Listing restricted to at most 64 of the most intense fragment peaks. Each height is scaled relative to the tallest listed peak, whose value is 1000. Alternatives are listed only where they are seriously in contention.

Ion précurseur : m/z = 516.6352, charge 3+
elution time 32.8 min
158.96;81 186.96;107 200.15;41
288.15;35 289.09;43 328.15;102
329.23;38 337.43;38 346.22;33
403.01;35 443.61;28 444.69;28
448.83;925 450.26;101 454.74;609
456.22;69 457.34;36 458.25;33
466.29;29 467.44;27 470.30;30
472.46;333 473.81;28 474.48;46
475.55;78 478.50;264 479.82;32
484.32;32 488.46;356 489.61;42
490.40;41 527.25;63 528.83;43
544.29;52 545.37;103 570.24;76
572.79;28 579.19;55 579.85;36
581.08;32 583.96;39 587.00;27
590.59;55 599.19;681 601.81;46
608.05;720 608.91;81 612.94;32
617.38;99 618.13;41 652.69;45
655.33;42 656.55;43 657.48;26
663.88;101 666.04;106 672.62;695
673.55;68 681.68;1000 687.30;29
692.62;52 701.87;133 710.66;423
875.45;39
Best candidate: DAFGNKIEKAKKAK
Confidence in the match: confident, 99%
PTMs: none
Chemical formula: C69H118N20O20
Share of listed intensity explained: 39%
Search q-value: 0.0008
Taxon: Schizosaccharomyces pombe
Termini: one end was not made by the enzyme
Stretches of unproven order: G4-E8
Peak identities:
m/z 346.22: y3
m/z 474.48: y4
m/z 545.37: y5
m/z 608.05: y11++
m/z 681.68: y12++
m/z 454.74: y12+++
m/z 478.50: y13+++
m/z 186.96: b2
m/z 875.45: b8
m/z 601.81: b11++
m/z 666.04: b12++
m/z 701.87: b13++
m/z 200.15: y2-H2O
m/z 328.15: y3-H2O
m/z 158.96: a2

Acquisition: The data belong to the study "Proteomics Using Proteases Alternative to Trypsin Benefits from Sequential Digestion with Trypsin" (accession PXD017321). The analysed material came from Schizosaccharomyces pombe OY26. Recorded for this sample: strain: oy26; material: whole cell lysate; extract: in-gel digest with AspN. Protease for the digest: Asp-N. Instrument: LTQ Orbitrap Elite; fragmentation: CID. Low-resolution MS/MS; allow 0.5 m/z on fragment masses.